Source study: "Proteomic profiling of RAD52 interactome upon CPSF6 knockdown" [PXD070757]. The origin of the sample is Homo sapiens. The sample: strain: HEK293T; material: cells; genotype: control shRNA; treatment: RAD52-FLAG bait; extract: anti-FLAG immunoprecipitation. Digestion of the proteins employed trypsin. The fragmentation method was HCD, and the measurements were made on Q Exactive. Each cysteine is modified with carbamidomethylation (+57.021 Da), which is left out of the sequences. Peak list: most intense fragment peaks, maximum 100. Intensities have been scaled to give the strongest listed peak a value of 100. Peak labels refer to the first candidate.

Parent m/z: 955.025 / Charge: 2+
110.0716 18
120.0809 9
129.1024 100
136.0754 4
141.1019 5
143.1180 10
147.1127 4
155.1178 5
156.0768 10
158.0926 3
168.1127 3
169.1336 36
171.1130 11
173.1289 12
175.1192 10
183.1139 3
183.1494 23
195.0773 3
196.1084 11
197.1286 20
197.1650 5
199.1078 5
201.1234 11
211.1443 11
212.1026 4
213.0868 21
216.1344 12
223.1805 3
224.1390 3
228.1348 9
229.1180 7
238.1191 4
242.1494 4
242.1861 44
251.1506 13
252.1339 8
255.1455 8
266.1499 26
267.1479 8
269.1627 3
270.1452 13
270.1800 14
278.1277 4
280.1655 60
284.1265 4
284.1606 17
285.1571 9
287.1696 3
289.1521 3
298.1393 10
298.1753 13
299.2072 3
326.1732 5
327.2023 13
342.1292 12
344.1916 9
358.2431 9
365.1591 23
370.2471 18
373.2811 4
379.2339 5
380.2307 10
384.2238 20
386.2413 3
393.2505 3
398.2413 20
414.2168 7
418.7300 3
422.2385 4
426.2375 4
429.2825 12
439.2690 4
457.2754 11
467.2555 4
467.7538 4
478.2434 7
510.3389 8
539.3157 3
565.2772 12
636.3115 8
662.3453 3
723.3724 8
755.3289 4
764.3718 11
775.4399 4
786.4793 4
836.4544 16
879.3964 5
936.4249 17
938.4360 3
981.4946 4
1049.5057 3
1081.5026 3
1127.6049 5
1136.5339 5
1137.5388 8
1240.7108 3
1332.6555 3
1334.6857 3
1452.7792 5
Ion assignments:
m/z 147.1127: y1 +K
m/z 373.2811: y3 +LI
m/z 510.3389: y4 +H
m/z 786.4793: y6 +LY
m/z 1127.6049: y9 +PED
m/z 1240.7108: y10 +L
m/z 1452.7792: y12 +PD
m/z 216.1344: b2 +SK
m/z 386.2413: b4 +GL
m/z 457.2754: b5 +A
m/z 129.1024: y1-H2O
m/z 242.1861: y2-H2O
m/z 199.1078: b2-NH3
m/z 255.1455: b3-H2O
m/z 439.2690: b5-H2O
m/z 358.2431: a4
m/z 429.2825: a5
m/z 110.0716: Imm-H
m/z 136.0754: Imm-Y
Top hit: SKGLAPDLPEDLYHLIK
Estimated confidence: 90%
PTMs: none; Elemental formula: C88H141N21O26; Monoisotopic mass: 1908.0357 Da; Bonds covered: 9 of 16; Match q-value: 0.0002; Source protein: Small ribosomal subunit protein uS15 (RPS13, P62277); Position in protein: 77-93; Protein's organism: Homo sapiens; Measured neutral mass: 1908.035 Da; Order not shown by the fragments: S1-K2, G3-L4, P6-D7, P9-D11, L12-Y13